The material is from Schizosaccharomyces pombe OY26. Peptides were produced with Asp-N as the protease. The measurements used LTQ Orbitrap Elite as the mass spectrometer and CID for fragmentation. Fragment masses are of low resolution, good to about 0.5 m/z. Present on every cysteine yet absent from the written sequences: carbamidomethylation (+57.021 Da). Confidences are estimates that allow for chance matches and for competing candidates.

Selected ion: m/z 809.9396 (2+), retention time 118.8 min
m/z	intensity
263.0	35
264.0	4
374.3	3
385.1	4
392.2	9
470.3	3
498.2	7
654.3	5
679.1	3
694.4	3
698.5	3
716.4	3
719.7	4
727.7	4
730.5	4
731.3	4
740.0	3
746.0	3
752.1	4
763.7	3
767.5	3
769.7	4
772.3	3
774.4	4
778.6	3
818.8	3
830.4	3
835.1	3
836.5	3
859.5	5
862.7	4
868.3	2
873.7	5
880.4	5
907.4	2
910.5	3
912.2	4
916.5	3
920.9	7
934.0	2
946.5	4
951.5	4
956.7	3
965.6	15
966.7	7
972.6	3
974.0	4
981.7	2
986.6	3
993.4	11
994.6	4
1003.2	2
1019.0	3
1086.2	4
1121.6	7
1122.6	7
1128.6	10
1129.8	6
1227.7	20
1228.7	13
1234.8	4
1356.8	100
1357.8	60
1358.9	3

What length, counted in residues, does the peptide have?
14 residues.

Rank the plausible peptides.
DGVLLKPLEYVEPF, very high, 99%

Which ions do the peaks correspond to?
1356.8  b12
1357.8  b12 isotope
263.0  y2
1227.7  b11
965.6  b9
1228.7  b11 isotope
993.4  y8
1128.6  b10
392.2  y3
966.7  b9 isotope
1121.6  y9
1129.8  b10 isotope
654.3  y5
994.6  y8 isotope
1234.8  y10
836.5  b8
470.3  a5

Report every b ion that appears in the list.
b8, b9, b10, b11 and b12.

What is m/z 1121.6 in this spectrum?
The peak at m/z 1121.6 is assigned to y9, which represents the last 9 residues (KPLEYVEPF), charge 1+.

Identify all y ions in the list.
y2, y3, y5, y8, y9 and y10.

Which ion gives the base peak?
m/z 1356.8 is assigned as b12, that is, the first 12 residues (DGVLLKPLEYVE), charge 1+.